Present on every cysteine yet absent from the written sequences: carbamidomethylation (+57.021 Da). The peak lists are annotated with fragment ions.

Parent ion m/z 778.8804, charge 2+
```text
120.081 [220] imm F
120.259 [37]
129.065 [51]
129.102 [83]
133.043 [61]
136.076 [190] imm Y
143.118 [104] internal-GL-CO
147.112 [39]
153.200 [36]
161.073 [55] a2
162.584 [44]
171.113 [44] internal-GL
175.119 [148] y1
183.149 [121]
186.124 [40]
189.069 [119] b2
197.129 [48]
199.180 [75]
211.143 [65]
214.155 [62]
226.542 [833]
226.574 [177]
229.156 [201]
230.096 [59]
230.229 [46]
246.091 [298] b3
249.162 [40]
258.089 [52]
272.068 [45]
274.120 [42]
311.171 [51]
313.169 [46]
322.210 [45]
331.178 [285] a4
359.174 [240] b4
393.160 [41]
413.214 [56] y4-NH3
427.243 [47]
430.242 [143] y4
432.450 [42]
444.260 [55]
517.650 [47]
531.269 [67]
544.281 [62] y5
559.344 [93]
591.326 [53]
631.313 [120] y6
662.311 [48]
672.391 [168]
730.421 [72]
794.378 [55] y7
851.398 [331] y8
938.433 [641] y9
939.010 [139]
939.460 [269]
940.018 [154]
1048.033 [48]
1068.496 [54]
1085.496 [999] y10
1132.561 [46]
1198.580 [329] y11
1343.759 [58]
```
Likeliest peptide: GMGLIFSGYSNPSAR
Confidence in the match: almost certain
Could also be: none close
Formula: C68H105N19O21S; Error: +0.6 ppm; Share of listed intensity explained: 53%; Cleavages seen: 11 of 14; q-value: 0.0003; Organism: Fervidobacterium changbaicum; Cleavage: one end was not made by the enzyme; Residues whose order the peaks leave open: G1-M2, P12-A14

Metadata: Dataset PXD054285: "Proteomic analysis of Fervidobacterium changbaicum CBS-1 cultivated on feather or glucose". Source species: Fervidobacterium changbaicum. Conditions of this sample: strain: CBS-1; genome: CP026721. The digestion used trypsin. The data come from Orbitrap Exploris 480.